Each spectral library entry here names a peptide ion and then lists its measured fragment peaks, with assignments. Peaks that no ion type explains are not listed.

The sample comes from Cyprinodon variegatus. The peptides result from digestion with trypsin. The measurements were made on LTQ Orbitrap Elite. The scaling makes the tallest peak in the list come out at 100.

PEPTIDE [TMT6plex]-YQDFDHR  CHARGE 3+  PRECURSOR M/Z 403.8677
101.0707 4 immonium Q
110.0714 48 immonium H
120.0810 73 immonium F
136.0758 17 immonium Y
158.0924 6 y(1)-NH3+
175.1191 46 y(1)+
214.1063 4 y(3)++
225.0981 5 int. DH-CO
230.1702 57 intact tag
253.0935 11 int. DH
294.1682 6 y(2)-H2O+
295.1517 12 y(2)-NH3+
312.1783 100 y(2)+
365.2391 27 a(1)+
393.2337 48 b(1)+
410.1791 3 y(3)-NH3+
427.2061 12 y(3)+
493.2982 3 a(2)+
504.2653 3 b(2)-NH3+
521.2930 16 b(2)+
574.2745 6 y(4)+
619.2917 11 b(3)-NH3+
636.3188 20 b(3)+
689.2985 5 y(5)+
Confidence: 99%

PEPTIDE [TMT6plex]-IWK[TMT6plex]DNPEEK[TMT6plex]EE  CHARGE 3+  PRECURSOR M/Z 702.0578
159.0916 5 immonium W
230.1702 100 intact tag
315.2593 23 a(1)+
343.2542 26 b(1)+
529.3321 7 b(2)+
549.8177 3 b(5)-NH3++
634.3607 12 y(3)+
696.3775 3 precursor-NH3+++
763.4038 7 y(4)+
788.4119 3 y(9)++
892.4370 5 y(5)+
989.5011 30 y(6)+
1001.6079 56 b(4)+
1086.5127 3 y(7)-NH3+
1087.6631 10 a(5)+
1103.5370 15 y(7)+
1115.6609 29 b(5)+
1218.5603 5 y(8)+
1341.7478 13 b(7)+
1470.7888 8 b(8)+
1761.9036 20 y(10)+
Confidence: 99%

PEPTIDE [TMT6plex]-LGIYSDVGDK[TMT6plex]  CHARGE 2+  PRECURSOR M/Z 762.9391
136.0756 10 immonium Y
230.1701 100 intact tag
315.2593 16 a(1)+
334.1778 2 int. GIY
343.2544 16 b(1)+
366.1292 2 int. YSD
372.2808 3 a(2)+
376.2756 27 y(1)+
400.2757 33 b(2)+
485.3650 17 a(3)+
491.3021 4 y(2)+
513.3599 17 b(3)+
548.3229 12 y(3)+
647.3927 13 y(4)+
648.4280 3 a(4)+
676.4212 4 b(4)+
849.4553 8 y(6)+
878.4834 25 b(6)+
949.5527 2 a(7)+
977.5495 2 b(7)+
1012.5107 12 y(7)+
1034.5667 2 b(8)+
1125.6010 2 y(8)+
1149.5911 3 b(9)+
1182.6151 6 y(9)+
1524.8611 14 precursor+
Confidence: 99%